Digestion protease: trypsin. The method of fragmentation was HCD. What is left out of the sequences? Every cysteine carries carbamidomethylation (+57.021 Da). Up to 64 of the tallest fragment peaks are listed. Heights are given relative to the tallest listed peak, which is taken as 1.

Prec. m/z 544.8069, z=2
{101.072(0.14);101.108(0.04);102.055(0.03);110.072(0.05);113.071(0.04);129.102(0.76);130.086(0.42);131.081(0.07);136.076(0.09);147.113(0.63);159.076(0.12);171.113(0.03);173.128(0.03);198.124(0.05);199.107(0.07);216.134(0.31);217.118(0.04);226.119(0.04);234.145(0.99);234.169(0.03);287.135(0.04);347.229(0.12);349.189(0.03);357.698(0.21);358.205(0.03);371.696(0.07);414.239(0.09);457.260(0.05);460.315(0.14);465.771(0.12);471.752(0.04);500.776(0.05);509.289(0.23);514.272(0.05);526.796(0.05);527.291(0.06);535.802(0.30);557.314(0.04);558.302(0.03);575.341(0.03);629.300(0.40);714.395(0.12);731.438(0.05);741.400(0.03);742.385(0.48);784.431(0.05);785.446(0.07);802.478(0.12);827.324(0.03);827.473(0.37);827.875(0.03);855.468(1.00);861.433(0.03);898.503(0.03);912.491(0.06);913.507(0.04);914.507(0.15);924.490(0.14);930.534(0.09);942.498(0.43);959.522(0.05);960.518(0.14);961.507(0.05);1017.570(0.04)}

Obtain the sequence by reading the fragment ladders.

A precursor at m/z 544.8069 with charge 2+ means a neutral mass of 1087.599 Da.

y ladder, read from the C-terminal end, beginning with water plus a proton (19.018):
y1 147.113: +128.095 = K
y2 234.145: +87.032 = S
y3 347.229: +113.084 = L/I
y4 460.315: +113.086 = L/I
y5 575.341: +115.026 = D
y6 731.438: +156.097 = R
y7 802.478: +71.040 = A
y8 930.534: +128.056 = Q
y9 1017.570: +87.036 = S
MH+ minus the last y ion: 71.04 = A

b series (read from the N-terminus; start 1.007, a proton):
b2 159.076: +158.069 = possibly A + S, or G + T
b3 287.135: +128.059 = Q
b5 514.272: +227.137 = possibly A + R, or L/I + N, or Q + V
b6 629.300: +115.028 = D
b7 742.385: +113.085 = L/I
b8 855.468: +113.083 = L/I
b9 942.498: +87.030 = S
Taking water and the last b ion from MH+ leaves 128.10 = K

With a calculated mass of 1087.599 Da, ASQARDLLSK is the matched peptide. Caveat: nothing in these steps tells L from I.

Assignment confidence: 99%
Peak assignments:
ion	m/z
immonium Q	101.072
immonium K	101.108
y1-H2O	129.102
y1-NH3	130.086
a2	131.081
y1	147.113
b2	159.076
y2-H2O	216.134
y2-NH3	217.118
y2	234.145
b3	287.135
y3	347.229
b7²⁺	371.696
y8-NH3²⁺	457.260
y4	460.315
y8²⁺	465.771
b9²⁺	471.752
y9-NH3²⁺	500.776
y9²⁺	509.289
b5	514.272
precursor-H2O²⁺	535.802
y5	575.341
b6	629.300
y6	731.438
b7	742.385
y7-NH3	785.446
y7	802.478
a8	827.473
b8	855.468
y8-NH3	913.507
a9	914.507
b9-H2O	924.490
y8	930.534
b9	942.498
y9	1017.570